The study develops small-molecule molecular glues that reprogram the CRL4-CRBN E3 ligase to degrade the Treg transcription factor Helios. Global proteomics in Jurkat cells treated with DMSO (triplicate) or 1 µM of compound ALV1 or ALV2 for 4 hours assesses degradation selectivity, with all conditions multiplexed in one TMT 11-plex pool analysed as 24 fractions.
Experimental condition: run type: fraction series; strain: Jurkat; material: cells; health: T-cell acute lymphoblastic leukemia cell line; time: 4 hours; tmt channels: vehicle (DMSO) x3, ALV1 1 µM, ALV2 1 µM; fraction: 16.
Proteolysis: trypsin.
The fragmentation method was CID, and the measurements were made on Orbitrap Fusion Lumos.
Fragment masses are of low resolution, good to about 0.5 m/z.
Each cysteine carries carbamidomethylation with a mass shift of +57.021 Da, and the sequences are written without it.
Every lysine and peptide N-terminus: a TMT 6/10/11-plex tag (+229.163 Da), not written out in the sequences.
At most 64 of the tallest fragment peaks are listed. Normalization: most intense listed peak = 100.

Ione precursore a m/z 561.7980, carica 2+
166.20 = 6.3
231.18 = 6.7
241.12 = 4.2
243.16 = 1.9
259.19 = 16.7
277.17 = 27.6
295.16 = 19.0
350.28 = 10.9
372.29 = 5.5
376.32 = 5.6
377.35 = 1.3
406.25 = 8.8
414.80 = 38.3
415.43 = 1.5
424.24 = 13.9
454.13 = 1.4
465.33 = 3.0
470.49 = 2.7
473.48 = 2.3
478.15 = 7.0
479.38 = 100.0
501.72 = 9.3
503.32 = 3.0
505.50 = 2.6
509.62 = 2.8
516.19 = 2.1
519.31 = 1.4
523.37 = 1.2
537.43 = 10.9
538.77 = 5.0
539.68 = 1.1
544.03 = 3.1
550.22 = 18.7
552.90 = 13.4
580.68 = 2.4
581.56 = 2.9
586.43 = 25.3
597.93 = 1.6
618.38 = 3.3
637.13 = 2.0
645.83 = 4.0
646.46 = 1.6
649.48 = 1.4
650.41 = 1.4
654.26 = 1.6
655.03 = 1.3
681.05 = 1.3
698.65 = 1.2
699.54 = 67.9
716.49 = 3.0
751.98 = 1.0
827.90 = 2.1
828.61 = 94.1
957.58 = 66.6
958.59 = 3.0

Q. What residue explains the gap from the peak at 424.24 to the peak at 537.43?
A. Here the gap is 113.19, a match for leucine or isoleucine (L/I) with its residue mass of 113.08.

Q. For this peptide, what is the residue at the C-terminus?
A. Phenylalanine, written F.

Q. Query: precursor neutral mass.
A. From (m/z − 1.00728) × 2 we get 1121.581 Da.

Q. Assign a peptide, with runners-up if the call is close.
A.
* ENILEEF - 99%

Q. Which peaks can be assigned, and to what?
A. b5 = 828.61; b4 = 699.54; b6 = 957.58; y2-H2O = 277.17; b3 = 586.43; y2 = 295.16; y3 = 424.24; p-H2O++ = 552.90; y4 = 537.43; y3-H2O = 406.25; y1 = 166.20; b6 iso1 = 958.59; b2 = 473.48

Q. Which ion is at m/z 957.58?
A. Assignment for m/z 957.58: b6, i.e. the first 6 residues (ENILEE), charge 1+.